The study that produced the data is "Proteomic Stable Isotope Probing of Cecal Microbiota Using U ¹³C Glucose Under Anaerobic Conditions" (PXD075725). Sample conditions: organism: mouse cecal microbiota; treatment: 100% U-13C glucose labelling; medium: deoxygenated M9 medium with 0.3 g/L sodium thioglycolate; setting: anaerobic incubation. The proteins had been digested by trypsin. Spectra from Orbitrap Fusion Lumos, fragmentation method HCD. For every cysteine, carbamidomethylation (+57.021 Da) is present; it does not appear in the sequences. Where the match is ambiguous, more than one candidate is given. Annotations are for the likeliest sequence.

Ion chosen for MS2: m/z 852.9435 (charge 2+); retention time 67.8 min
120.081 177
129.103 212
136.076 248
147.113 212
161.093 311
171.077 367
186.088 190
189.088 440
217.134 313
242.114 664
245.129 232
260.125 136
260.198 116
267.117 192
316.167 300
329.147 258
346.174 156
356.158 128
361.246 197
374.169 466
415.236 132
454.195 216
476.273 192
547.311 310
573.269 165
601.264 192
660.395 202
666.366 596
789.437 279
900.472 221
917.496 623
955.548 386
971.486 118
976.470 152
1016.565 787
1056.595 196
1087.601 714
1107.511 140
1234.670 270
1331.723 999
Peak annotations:
120.081,imm. F
129.103,y1-H2O+
147.113,y1+
161.093,a2+
171.077,b2-H2O+
186.088,int. AN
189.088,b2+
217.134,int. PF-CO
242.114,b3-H2O+
245.129,int. PF
260.125,b3+
260.198,y2+
316.167,int. PFA
346.174,a4+
356.158,b4-H2O+
361.246,y3+
374.169,b4+
415.236,int. PFAV
454.195,b5-NH3+
476.273,y4+
547.311,y5+
601.264,b6-NH3+
660.395,y6+
666.366,y12++
789.437,y7+
900.472,y8-NH3+
917.496,y8+
1016.565,y9+
1087.601,y10+
1234.670,y11+
1331.723,y12+
Ranking:
  TSANPFAVQEIADTLK [0.99]
Explained intensity: 85%; Bonds covered: 14 of 15; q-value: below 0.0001; Order taken from the database: T1-S2